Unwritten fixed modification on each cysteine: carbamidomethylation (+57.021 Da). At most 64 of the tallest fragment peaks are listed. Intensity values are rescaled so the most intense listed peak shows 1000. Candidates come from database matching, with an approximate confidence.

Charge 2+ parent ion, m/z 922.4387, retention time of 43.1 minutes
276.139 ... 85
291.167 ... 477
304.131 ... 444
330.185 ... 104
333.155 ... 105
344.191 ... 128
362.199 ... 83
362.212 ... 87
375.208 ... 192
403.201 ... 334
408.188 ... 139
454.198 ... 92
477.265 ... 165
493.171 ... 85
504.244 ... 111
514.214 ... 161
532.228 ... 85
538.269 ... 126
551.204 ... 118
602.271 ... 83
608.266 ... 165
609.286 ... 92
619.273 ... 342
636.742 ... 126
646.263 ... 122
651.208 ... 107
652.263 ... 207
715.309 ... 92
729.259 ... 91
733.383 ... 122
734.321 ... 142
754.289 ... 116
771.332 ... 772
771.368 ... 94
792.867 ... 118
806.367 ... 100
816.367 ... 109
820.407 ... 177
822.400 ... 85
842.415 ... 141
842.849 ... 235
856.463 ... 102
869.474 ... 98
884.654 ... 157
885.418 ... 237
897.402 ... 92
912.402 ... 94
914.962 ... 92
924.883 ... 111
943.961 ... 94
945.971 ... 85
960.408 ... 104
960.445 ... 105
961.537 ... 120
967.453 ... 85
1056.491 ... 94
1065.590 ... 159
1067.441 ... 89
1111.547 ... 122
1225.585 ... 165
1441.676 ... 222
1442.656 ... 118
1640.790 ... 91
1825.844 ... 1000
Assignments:
291.167: y3 +SGK
362.199: y4 +A
608.266: y6 +DM
771.332: y7 +Y
1111.547: y10 +NLI
1225.585: y12 +GG
1441.676: y14 +TD
820.407: y16^2 +VV
304.131: b3 +GM[+15.9949]V
403.201: b4 +V
504.244: b5 +T
619.273: b6 +D
960.445: b10
344.191: y4-H2O
885.418: y17-NH3^2
715.309: b8-H2O
1056.491: b11-NH3
276.139: a3
375.208: a4
Candidate: GM[+15.9949]VVTDGGNLIYDMASGK
Probability correct: 90%
Mods: oxidation on M2; Formula: C77H126N20O28S2; Theoretical neutral mass: 1842.8492 Da; Precursor error: +7.4 ppm; Explained intensity: 42%; Bonds covered: 11 of 17; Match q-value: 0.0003; Taxon: Caulobacter vibrioides; Stretches of unproven order: G1-M2, N9-L10, D13-M14, S16-K18

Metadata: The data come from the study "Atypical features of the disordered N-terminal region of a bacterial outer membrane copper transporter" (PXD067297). The sample was obtained from Caulobacter vibrioides NA1000. Sample details: strain: NA1000; medium: PYE. Digestion was done with trypsin. The spectra were recorded on timsTOF Pro.